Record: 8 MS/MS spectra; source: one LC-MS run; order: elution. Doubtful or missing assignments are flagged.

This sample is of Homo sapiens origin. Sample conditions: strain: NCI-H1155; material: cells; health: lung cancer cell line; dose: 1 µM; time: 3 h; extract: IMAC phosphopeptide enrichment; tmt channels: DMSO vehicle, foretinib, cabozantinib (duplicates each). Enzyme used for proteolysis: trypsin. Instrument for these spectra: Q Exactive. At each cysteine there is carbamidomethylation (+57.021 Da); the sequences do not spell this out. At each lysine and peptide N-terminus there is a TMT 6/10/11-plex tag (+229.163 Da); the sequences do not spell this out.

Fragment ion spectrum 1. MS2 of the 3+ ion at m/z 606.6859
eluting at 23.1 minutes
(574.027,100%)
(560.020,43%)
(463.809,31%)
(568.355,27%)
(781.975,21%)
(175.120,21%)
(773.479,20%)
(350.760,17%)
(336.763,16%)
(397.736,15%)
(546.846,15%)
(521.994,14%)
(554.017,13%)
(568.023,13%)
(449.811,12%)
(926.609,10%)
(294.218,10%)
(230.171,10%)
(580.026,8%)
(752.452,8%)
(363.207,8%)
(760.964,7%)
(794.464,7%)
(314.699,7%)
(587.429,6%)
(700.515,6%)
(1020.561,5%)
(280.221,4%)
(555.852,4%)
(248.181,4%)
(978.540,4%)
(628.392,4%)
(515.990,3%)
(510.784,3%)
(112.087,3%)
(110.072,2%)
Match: KIPEPS(+79.97)PVTRR
Assignment confidence: almost certain
Bonds covered: 5 of 10
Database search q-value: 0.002
From protein: Kinesin-like protein KIF21A (KIF21A, Q7Z4S6)
Residues whose order the peaks leave open: P3-E4, P5-S6, P7-R10
Peak labels:
(574.027,100%) (prec-H3PO4+++)
(560.020,43%) (unassigned)
(463.809,31%) (b4++)
(568.355,27%) (unassigned)
(781.975,21%) (unassigned)
(175.120,21%) (y1)
(773.479,20%) (b10-H3PO4++)
(350.760,17%) (b2++)
(336.763,16%) (unassigned)
(397.736,15%) (y7-H3PO4++)
(546.846,15%) (b6-H3PO4++)
(521.994,14%) (unassigned)
(554.017,13%) (unassigned)
(568.023,13%) (unassigned)
(449.811,12%) (unassigned)
(926.609,10%) (b4)
(294.218,10%) (b1++)
(230.171,10%) (whole tag)
(580.026,8%) (unassigned)
(752.452,8%) (unassigned)
(363.207,8%) (unassigned)
(760.964,7%) (unassigned)
(794.464,7%) (y7-H3PO4)
(314.699,7%) (y5++)
(587.429,6%) (b1)
(700.515,6%) (b2)
(1020.561,5%) (y9-H3PO4)
(280.221,4%) (unassigned)
(555.852,4%) (unassigned)
(248.181,4%) (unassigned)
(978.540,4%) (unassigned)
(628.392,4%) (y5)
(515.990,3%) (unassigned)
(510.784,3%) (y9-H3PO4++)
(112.087,3%) (imm R-NH3)
(110.072,2%) (unassigned)

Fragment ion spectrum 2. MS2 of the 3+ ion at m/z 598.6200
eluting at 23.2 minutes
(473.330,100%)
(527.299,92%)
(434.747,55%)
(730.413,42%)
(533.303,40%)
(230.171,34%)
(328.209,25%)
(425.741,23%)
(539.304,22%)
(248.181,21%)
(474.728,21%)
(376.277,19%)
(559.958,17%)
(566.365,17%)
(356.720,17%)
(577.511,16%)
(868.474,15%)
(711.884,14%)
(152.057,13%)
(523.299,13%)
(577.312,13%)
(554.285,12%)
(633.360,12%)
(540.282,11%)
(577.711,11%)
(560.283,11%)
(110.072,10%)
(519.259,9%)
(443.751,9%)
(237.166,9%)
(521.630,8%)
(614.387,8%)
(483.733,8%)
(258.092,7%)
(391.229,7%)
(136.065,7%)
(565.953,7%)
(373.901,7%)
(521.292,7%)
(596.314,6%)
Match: RSLS(+79.97)GSS(+79.97)PCPK
Assignment confidence: more likely than not
Other candidates: RSLS(+79.97)GS(+79.97)SPCPK (less likely); RS(+79.97)LSGSS(+79.97)PCPK (less likely)
The fragments leave the site open.
From protein: Serine/arginine repetitive matrix protein 2 (SRRM2, Q9UQ35)
Peak labels, assuming the first:
(473.330,100%) (y2)
(527.299,92%) (unassigned)
(434.747,55%) (unassigned)
(730.413,42%) (y4)
(533.303,40%) (unassigned)
(230.171,34%) (whole tag)
(328.209,25%) (b4-H3PO4++)
(425.741,23%) (unassigned)
(539.304,22%) (unassigned)
(248.181,21%) (unassigned)
(474.728,21%) (unassigned)
(376.277,19%) (y1)
(559.958,17%) (unassigned)
(566.365,17%) (unassigned)
(356.720,17%) (b5-H3PO4++)
(577.511,16%) (unassigned)
(868.474,15%) (unassigned)
(711.884,14%) (unassigned)
(152.057,13%) (unassigned)
(523.299,13%) (unassigned)
(577.312,13%) (unassigned)
(554.285,12%) (unassigned)
(633.360,12%) (y3)
(540.282,11%) (unassigned)
(577.711,11%) (unassigned)
(560.283,11%) (unassigned)
(110.072,10%) (unassigned)
(519.259,9%) (unassigned)
(443.751,9%) (unassigned)
(237.166,9%) (y2++)
(521.630,8%) (unassigned)
(614.387,8%) (unassigned)
(483.733,8%) (b7-H3PO4++)
(258.092,7%) (unassigned)
(391.229,7%) (unassigned)
(136.065,7%) (unassigned)
(565.953,7%) (unassigned)
(373.901,7%) (unassigned)
(521.292,7%) (unassigned)
(596.314,6%) (unassigned)

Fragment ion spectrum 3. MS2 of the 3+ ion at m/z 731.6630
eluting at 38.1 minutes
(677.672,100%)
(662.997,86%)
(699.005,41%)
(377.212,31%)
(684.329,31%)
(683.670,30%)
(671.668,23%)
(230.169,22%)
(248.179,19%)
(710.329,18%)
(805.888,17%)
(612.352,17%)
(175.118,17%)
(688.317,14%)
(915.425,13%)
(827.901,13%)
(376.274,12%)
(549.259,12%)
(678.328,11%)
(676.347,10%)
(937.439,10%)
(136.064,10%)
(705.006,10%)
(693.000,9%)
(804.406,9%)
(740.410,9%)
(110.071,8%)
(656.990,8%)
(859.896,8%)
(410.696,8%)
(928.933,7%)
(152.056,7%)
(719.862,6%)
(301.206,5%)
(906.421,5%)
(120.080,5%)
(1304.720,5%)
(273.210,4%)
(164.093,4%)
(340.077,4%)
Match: AM(+15.99)LDQLMGTS(+79.97)RDGDTTR
Assignment confidence: more likely than not
Other candidates: AM(+15.99)LDQLMGT(+79.97)SRDGDTTR (less likely)
The fragments leave the site open.
From protein: Putative RNA-binding protein Luc7-like 2 (LUC7L2, Q9Y383)
Peak labels, assuming the first:
(677.672,100%) (unassigned)
(662.997,86%) (unassigned)
(699.005,41%) (prec-H3PO4+++)
(377.212,31%) (y3)
(684.329,31%) (unassigned)
(683.670,30%) (unassigned)
(671.668,23%) (unassigned)
(230.169,22%) (whole tag)
(248.179,19%) (unassigned)
(710.329,18%) (y13-H3PO4++)
(805.888,17%) (unassigned)
(612.352,17%) (b4-CH4SO)
(175.118,17%) (y1)
(688.317,14%) (unassigned)
(915.425,13%) (unassigned)
(827.901,13%) (unassigned)
(376.274,12%) (unassigned)
(549.259,12%) (y5)
(678.328,11%) (unassigned)
(676.347,10%) (b4)
(937.439,10%) (unassigned)
(136.064,10%) (unassigned)
(705.006,10%) (unassigned)
(693.000,9%) (unassigned)
(804.406,9%) (b5)
(740.410,9%) (b5-CH4SO)
(110.071,8%) (unassigned)
(656.990,8%) (unassigned)
(859.896,8%) (b14-H3PO4++)
(410.696,8%) (y7++)
(928.933,7%) (unassigned)
(152.056,7%) (unassigned)
(719.862,6%) (unassigned)
(301.206,5%) (b1)
(906.421,5%) (unassigned)
(120.080,5%) (unassigned)
(1304.720,5%) (unassigned)
(273.210,4%) (a1)
(164.093,4%) (unassigned)
(340.077,4%) (unassigned)

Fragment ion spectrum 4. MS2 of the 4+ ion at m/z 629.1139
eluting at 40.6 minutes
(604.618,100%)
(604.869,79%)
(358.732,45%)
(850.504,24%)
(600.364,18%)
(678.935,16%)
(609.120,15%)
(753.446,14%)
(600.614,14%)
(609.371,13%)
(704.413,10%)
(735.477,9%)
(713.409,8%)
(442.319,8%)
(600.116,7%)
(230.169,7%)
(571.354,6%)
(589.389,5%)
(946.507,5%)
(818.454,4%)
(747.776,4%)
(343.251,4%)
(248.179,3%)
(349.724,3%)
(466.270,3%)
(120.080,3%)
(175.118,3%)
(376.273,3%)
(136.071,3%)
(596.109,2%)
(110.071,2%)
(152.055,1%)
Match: LVFDNQLTIKS(+79.97)PSKR
Assignment confidence: highly likely
Bonds covered: 8 of 14
From protein: Cell division control protein 6 homolog (CDC6, Q99741)
Residues whose order the peaks leave open: L7-S11, P12-K14
Peak labels:
(604.618,100%) (prec-H3PO4++++)
(604.869,79%) (prec-H3PO4++++ isotope)
(358.732,45%) (y4++)
(850.504,24%) (b11-H3PO4++)
(600.364,18%) (unassigned)
(678.935,16%) (y8-H3PO4++)
(609.120,15%) (unassigned)
(753.446,14%) (unassigned)
(600.614,14%) (unassigned)
(609.371,13%) (unassigned)
(704.413,10%) (b4)
(735.477,9%) (y9-H3PO4++)
(713.409,8%) (unassigned)
(442.319,8%) (b2)
(600.116,7%) (unassigned)
(230.169,7%) (whole tag)
(571.354,6%) (unassigned)
(589.389,5%) (b3)
(946.507,5%) (b6)
(818.454,4%) (b5)
(747.776,4%) (unassigned)
(343.251,4%) (b1)
(248.179,3%) (unassigned)
(349.724,3%) (y4-H2O++)
(466.270,3%) (unassigned)
(120.080,3%) (imm F)
(175.118,3%) (y1)
(376.273,3%) (unassigned)
(136.071,3%) (unassigned)
(596.109,2%) (unassigned)
(110.071,2%) (unassigned)
(152.055,1%) (unassigned)

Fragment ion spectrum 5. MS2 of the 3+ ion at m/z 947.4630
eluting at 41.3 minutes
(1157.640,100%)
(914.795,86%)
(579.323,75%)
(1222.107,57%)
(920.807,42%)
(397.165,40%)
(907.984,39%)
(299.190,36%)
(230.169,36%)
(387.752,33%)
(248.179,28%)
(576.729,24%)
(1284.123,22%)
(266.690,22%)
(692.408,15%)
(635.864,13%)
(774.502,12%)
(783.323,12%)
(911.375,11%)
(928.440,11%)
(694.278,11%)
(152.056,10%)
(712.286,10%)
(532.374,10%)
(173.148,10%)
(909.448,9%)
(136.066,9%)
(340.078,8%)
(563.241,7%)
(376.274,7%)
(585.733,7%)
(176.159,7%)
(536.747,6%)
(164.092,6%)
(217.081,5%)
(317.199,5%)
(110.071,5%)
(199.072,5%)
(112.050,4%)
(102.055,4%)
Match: S(+79.97)PSMAQDSGASELLPNGDLEKR
Assignment confidence: highly likely
Bonds covered: 10 of 21
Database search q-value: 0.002
From protein: DNA (cytosine-5)-methyltransferase 3A (DNMT3A, Q9Y6K1)
Residues whose order the peaks leave open: P2-M4, S8-E12, P15-D18, L19-E20, K21-R22
Peak labels:
(1157.640,100%) (y8)
(914.795,86%) (prec-H3PO4+++)
(579.323,75%) (y8++)
(1222.107,57%) (unassigned)
(920.807,42%) (unassigned)
(397.165,40%) (b1)
(907.984,39%) (y15++)
(299.190,36%) (unassigned)
(230.169,36%) (whole tag)
(387.752,33%) (y4++)
(248.179,28%) (unassigned)
(576.729,24%) (unassigned)
(1284.123,22%) (unassigned)
(266.690,22%) (y2++)
(692.408,15%) (y10++)
(635.864,13%) (y9++)
(774.502,12%) (y4)
(783.323,12%) (b5)
(911.375,11%) (b6)
(928.440,11%) (b7-H3PO4)
(694.278,11%) (b4-H2O)
(152.056,10%) (unassigned)
(712.286,10%) (b4)
(532.374,10%) (y2)
(173.148,10%) (unassigned)
(909.448,9%) (unassigned)
(136.066,9%) (unassigned)
(340.078,8%) (unassigned)
(563.241,7%) (b3-H2O)
(376.274,7%) (unassigned)
(585.733,7%) (unassigned)
(176.159,7%) (unassigned)
(536.747,6%) (unassigned)
(164.092,6%) (unassigned)
(217.081,5%) (internal SE)
(317.199,5%) (unassigned)
(110.071,5%) (unassigned)
(199.072,5%) (internal SE-H2O)
(112.050,4%) (unassigned)
(102.055,4%) (imm E)

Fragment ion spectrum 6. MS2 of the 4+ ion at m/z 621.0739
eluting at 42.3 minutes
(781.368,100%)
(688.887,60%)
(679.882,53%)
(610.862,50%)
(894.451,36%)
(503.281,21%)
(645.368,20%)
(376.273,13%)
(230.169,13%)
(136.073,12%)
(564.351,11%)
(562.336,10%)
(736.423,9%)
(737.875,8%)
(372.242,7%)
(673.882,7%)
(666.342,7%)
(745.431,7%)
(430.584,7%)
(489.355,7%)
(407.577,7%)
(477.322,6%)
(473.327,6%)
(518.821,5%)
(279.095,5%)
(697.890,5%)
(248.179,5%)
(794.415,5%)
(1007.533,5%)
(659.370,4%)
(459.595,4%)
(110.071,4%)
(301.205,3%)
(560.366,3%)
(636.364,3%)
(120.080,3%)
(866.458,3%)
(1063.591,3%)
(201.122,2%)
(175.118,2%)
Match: AAMYDIISS(+79.97)PSKDSTK
Assignment confidence: almost certain
Bonds covered: 13 of 15
From protein: Nipped-B-like protein (NIPBL, Q6KC79)
Residues whose order the peaks leave open: S8-S9, K12-D13
Peak labels:
(781.368,100%) (b5)
(688.887,60%) (y9-H3PO4++)
(679.882,53%) (unassigned)
(610.862,50%) (y7++)
(894.451,36%) (b6)
(503.281,21%) (b3)
(645.368,20%) (y8-H3PO4++)
(376.273,13%) (y1)
(230.169,13%) (whole tag)
(136.073,12%) (imm Y)
(564.351,11%) (y3)
(562.336,10%) (y6++)
(736.423,9%) (unassigned)
(737.875,8%) (y9++)
(372.242,7%) (b2)
(673.882,7%) (unassigned)
(666.342,7%) (b4)
(745.431,7%) (y10-H3PO4++)
(430.584,7%) (unassigned)
(489.355,7%) (unassigned)
(407.577,7%) (y7+++)
(477.322,6%) (y2)
(473.327,6%) (unassigned)
(518.821,5%) (y5++)
(279.095,5%) (internal YD)
(697.890,5%) (unassigned)
(248.179,5%) (unassigned)
(794.415,5%) (y10++)
(1007.533,5%) (b7)
(659.370,4%) (unassigned)
(459.595,4%) (unassigned)
(110.071,4%) (unassigned)
(301.205,3%) (b1)
(560.366,3%) (unassigned)
(636.364,3%) (unassigned)
(120.080,3%) (unassigned)
(866.458,3%) (a6)
(1063.591,3%) (unassigned)
(201.122,2%) (internal IS)
(175.118,2%) (unassigned)

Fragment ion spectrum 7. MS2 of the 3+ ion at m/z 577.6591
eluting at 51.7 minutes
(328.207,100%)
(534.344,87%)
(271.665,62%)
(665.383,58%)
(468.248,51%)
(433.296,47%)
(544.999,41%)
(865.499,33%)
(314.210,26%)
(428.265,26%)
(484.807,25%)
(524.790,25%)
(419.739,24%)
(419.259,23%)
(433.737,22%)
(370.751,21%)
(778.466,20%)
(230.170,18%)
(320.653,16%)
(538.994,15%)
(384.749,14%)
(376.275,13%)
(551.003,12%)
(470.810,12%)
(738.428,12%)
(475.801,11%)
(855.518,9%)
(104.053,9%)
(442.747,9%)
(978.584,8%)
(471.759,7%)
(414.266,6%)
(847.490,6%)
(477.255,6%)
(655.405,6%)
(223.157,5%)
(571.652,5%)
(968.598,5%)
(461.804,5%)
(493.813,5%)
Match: RSS(+79.97)LLSLMTGK
Assignment confidence: more likely than not
Other candidates: RS(+79.97)SLLSLMTGK (less likely)
The fragments leave the site open.
From protein: Rab11 family-interacting protein 1 (RAB11FIP1, Q6WKZ4)
Peak labels, assuming the first:
(328.207,100%) (b4-H3PO4++)
(534.344,87%) (y3)
(271.665,62%) (b3-H3PO4++)
(665.383,58%) (y4)
(468.248,51%) (b6-H2O++)
(433.296,47%) (y2)
(544.999,41%) (prec-H3PO4+++)
(865.499,33%) (y6)
(314.210,26%) (unassigned)
(428.265,26%) (b6-H3PO4++)
(484.807,25%) (b7-H3PO4++)
(524.790,25%) (b7-H2O++)
(419.739,24%) (unassigned)
(419.259,23%) (unassigned)
(433.737,22%) (b5++)
(370.751,21%) (unassigned)
(778.466,20%) (y5)
(230.170,18%) (whole tag)
(320.653,16%) (b3++)
(538.994,15%) (unassigned)
(384.749,14%) (b5-H3PO4++)
(376.275,13%) (y1)
(551.003,12%) (unassigned)
(470.810,12%) (unassigned)
(738.428,12%) (unassigned)
(475.801,11%) (unassigned)
(855.518,9%) (b6-H3PO4)
(104.053,9%) (imm M)
(442.747,9%) (unassigned)
(978.584,8%) (y7)
(471.759,7%) (unassigned)
(414.266,6%) (unassigned)
(847.490,6%) (y6-H2O)
(477.255,6%) (b6++)
(655.405,6%) (b4-H3PO4)
(223.157,5%) (unassigned)
(571.652,5%) (prec-H2O+++)
(968.598,5%) (b7-H3PO4)
(461.804,5%) (unassigned)
(493.813,5%) (unassigned)

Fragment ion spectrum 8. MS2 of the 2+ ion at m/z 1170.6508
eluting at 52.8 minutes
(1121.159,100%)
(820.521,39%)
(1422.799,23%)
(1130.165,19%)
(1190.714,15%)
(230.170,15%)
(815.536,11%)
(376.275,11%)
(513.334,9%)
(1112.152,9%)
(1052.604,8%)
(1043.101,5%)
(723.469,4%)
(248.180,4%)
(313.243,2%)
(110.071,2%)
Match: LKDLFDYS(+79.97)PPLHK
Assignment confidence: almost certain
Bonds covered: 6 of 12
From protein: Bcl-2-associated transcription factor 1 (BCLAF1, Q9NYF8)
Residues whose order the peaks leave open: L1-D3, L4-D6, Y7-S8, P10-L11
Peak labels:
(1121.159,100%) (unassigned)
(820.521,39%) (y5)
(1422.799,23%) (b8-H3PO4)
(1130.165,19%) (unassigned)
(1190.714,15%) (b6)
(230.170,15%) (whole tag)
(815.536,11%) (b3)
(376.275,11%) (y1)
(513.334,9%) (y2)
(1112.152,9%) (unassigned)
(1052.604,8%) (y7-H3PO4)
(1043.101,5%) (unassigned)
(723.469,4%) (y4)
(248.180,4%) (unassigned)
(313.243,2%) (unassigned)
(110.071,2%) (imm H)